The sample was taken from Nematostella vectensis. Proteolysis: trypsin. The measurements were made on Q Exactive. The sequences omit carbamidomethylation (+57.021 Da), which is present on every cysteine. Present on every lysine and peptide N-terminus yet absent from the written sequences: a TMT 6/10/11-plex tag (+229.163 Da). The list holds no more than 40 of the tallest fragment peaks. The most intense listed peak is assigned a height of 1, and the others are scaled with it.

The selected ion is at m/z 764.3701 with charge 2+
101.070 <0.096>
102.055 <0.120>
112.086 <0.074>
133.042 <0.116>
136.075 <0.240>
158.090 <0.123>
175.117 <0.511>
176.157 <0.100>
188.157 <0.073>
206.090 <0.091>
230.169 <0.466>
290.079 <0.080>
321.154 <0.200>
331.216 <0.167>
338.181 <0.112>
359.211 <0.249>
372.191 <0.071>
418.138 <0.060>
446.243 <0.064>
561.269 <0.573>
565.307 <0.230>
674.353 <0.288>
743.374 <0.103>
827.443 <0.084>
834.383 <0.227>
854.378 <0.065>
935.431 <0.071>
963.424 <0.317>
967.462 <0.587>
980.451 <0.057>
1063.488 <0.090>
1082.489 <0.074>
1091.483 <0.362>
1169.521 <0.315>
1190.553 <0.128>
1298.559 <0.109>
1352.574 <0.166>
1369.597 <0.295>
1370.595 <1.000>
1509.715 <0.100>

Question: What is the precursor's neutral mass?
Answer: Applying (m/z − 1.00728) × 2 yields 1526.726 Da.

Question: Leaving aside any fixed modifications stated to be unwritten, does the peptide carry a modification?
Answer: No modifications to list.

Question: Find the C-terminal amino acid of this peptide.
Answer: Arginine, symbol R.

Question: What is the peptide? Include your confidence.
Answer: ESDLCEQVYR
Confidence: 99%

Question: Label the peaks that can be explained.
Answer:
Imm-Q	101.07
Imm-E	102.06
Imm-R-NH3	112.09
Imm-C(cam)	133.04
Imm-Y	136.08
y1-NH3	158.09
y1	175.12
cleaved tag	230.17
int CE	290.08
y2-NH3	321.15
a1	331.22
y2	338.18
b1	359.21
int CEQ	418.14
b2	446.24
b3	561.27
y4	565.31
b4	674.35
b5	834.38
y6	854.38
a6	935.43
b6	963.42
y7	967.46
a7	1063.49
y8	1082.49
b7	1091.48
y9	1169.52
b8	1190.55

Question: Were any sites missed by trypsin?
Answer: Zero.

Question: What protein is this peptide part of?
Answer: Uncharacterized protein (NEMVEDRAFT_v1g243542, A7S8D5), residues 86 to 95; it is shared, with other genes numbering 1.

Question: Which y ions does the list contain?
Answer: y1, y2, y4, y6, y7, y8 and y9.